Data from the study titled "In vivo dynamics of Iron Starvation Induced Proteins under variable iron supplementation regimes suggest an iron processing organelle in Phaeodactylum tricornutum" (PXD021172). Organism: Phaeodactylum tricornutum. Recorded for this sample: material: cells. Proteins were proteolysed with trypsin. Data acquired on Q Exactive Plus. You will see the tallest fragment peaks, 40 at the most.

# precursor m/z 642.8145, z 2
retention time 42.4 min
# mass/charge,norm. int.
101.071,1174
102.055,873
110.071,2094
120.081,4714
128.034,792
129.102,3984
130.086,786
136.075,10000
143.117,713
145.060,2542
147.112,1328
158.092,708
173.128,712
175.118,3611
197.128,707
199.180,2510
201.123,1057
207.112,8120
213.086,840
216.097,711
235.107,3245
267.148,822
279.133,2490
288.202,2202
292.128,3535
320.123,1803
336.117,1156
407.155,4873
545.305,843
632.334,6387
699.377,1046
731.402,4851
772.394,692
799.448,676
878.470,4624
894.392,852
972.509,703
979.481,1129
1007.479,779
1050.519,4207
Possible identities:
1. AYD[Carbamidomethyl]FVSQELR, probability 0.75
2. something else, probability 0.25
Precursor neutral mass: 1283.614 Da
Identified fragments: 101.07 imm Q | 102.06 imm E | 120.08 imm F | 136.08 imm Y | 158.09 y1-17 | 175.12 y1 | 207.11 a2 | 216.10 internal SQ | 235.11 b2 | 288.20 y2 | 292.13 internal D[Carbamidomethyl]F-28 | 320.12 internal D[Carbamidomethyl]F | 336.12 internal YD[Carbamidomethyl] | 407.16 b3 | 545.31 y4 | 632.33 y5 | 731.40 y6 | 878.47 y7 | 1050.52 y8